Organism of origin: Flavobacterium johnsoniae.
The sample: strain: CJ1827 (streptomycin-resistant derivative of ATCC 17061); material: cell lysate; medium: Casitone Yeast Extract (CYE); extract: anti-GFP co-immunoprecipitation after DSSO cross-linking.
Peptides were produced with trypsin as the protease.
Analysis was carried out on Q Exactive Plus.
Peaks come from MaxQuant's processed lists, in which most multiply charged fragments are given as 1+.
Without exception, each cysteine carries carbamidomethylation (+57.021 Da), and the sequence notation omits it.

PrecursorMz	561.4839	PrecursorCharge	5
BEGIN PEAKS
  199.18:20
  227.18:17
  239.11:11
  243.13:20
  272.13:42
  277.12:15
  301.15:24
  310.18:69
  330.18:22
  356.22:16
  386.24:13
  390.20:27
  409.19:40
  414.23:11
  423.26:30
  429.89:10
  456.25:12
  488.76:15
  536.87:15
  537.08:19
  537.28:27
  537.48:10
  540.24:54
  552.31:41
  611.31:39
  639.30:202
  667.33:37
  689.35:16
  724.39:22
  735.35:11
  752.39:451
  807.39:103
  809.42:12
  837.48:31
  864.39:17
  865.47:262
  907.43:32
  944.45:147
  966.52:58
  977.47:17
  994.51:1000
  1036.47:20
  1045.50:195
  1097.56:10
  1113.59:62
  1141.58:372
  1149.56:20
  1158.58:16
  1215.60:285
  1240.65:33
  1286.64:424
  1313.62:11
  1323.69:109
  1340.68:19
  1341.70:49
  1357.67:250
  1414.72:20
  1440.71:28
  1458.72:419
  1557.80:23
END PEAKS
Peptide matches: unidentified
Precursor neutral mass: 2802.383 Da